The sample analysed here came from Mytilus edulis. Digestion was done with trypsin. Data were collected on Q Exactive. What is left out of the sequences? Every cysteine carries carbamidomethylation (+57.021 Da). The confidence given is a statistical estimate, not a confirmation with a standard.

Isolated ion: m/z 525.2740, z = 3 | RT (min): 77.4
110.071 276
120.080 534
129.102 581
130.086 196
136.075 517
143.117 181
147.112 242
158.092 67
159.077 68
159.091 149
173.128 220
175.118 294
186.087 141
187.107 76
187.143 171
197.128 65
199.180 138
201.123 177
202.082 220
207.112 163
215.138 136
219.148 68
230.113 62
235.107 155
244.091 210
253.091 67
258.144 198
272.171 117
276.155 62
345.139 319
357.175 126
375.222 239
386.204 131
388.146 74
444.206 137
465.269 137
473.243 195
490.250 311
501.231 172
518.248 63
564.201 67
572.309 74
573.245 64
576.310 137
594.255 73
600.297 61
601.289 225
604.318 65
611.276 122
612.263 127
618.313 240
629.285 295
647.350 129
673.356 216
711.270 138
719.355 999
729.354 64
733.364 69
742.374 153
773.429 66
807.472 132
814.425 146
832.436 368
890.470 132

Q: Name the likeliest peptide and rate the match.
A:
* ISNADQLLTQDVEK	firm

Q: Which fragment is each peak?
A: y1-H2O+ (129.102); y1-NH3+ (130.086); y1+ (147.112); int NA-CO (158.092); a2+ (173.128); int NA (186.087); int LT-CO (187.143); int LT-H2O (197.128); b2+ (201.123); int SN (202.082); int LT (215.138); int TQ (230.113); int DQ (244.091); y2-H2O+ (258.144); y2+ (276.155); int TQD (345.139); int DQL (357.175); y3+ (375.222); b4+ (386.204); int SNAD (388.146); int TQDV (444.206); y4+ (490.250); b5+ (501.231); y5-H2O+ (600.297); y5-NH3+ (601.289); b6-H2O+ (611.276); b6-NH3+ (612.263); y5+ (618.313); b6+ (629.285); y6+ (719.355); b7+ (742.374); y7-H2O+ (814.425); y7+ (832.436)

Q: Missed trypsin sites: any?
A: Count: 0.

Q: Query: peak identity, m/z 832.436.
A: Peak at m/z 832.436, assigned y7+: the last 7 residues (LTQDVEK), charge 1+.

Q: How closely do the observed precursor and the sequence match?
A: Calculated m/z 525.2738 implies an error of +0.4 ppm.